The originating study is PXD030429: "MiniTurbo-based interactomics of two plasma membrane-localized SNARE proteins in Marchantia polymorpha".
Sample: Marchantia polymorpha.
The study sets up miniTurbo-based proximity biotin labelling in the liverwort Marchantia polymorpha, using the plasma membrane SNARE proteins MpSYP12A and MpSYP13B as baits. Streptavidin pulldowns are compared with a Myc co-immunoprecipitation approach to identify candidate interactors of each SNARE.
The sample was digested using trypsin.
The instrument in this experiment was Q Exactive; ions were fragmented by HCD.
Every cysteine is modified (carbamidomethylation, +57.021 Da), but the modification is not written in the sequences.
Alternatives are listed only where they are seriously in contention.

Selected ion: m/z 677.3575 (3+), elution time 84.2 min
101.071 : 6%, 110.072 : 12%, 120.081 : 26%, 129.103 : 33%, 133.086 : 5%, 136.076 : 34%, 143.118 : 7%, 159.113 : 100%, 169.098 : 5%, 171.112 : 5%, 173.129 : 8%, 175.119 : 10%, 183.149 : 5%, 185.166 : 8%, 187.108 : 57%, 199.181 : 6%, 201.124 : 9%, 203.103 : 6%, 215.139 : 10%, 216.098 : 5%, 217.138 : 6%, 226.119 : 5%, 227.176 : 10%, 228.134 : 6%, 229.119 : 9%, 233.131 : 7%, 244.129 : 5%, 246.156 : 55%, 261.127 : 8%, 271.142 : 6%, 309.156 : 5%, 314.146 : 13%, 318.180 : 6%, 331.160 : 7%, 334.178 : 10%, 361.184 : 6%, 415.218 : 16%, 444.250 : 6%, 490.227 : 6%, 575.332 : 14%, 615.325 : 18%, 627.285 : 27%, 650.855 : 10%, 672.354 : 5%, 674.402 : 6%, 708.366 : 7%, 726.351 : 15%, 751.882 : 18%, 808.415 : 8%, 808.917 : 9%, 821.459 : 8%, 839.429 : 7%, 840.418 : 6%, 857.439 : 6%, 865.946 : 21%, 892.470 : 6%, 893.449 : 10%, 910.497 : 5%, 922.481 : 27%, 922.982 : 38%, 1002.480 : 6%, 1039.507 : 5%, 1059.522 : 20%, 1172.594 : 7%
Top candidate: SVLDISDKIGYLVHEDAR
Confidence: 0.99
Competing matches: -
Modifications: none
Monoisotopic mass: 2029.0480 Da
Mass error: +1.3 ppm
Intensity explained: 71%
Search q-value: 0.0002
Neutral mass: 2029.051 Da
Stretches of unproven order: S1-V2, G10-Y11
Fragment assignments:
101.071 : 6% (none), 110.072 : 12% (imm(H)), 120.081 : 26% (none), 129.103 : 33% (none), 133.086 : 5% (none), 136.076 : 34% (imm(Y)), 143.118 : 7% (IG-28 internal), 159.113 : 100% (a2), 169.098 : 5% (b2-18), 171.112 : 5% (IG internal), 173.129 : 8% (IS-28 internal), 175.119 : 10% (y1), 183.149 : 5% (none), 185.166 : 8% (none), 187.108 : 57% (b2), 199.181 : 6% (none), 201.124 : 9% (IS internal), 203.103 : 6% (none), 215.139 : 10% (none), 216.098 : 5% (none), 217.138 : 6% (none), 226.119 : 5% (none), 227.176 : 10% (none), 228.134 : 6% (none), 229.119 : 9% (LD internal), 233.131 : 7% (none), 244.129 : 5% (DK internal), 246.156 : 55% (y2), 261.127 : 8% (none), 271.142 : 6% (none), 309.156 : 5% (none), 314.146 : 13% (y5^2), 318.180 : 6% (none), 331.160 : 7% (SDK internal), 334.178 : 10% (IGY internal), 361.184 : 6% (y3), 415.218 : 16% (b4), 444.250 : 6% (none), 490.227 : 6% (y4), 575.332 : 14% (none), 615.325 : 18% (y16^3), 627.285 : 27% (y5), 650.855 : 10% (y11^2), 672.354 : 5% (none), 674.402 : 6% (none), 708.366 : 7% (y12^2), 726.351 : 15% (y6), 751.882 : 18% (y13^2), 808.415 : 8% (y14^2), 808.917 : 9% (y14^2 M+1), 821.459 : 8% (none), 839.429 : 7% (y7), 840.418 : 6% (none), 857.439 : 6% (none), 865.946 : 21% (y15^2), 892.470 : 6% (none), 893.449 : 10% (none), 910.497 : 5% (none), 922.481 : 27% (y16^2), 922.982 : 38% (y16^2 M+1), 1002.480 : 6% (none), 1039.507 : 5% (none), 1059.522 : 20% (y9), 1172.594 : 7% (y10)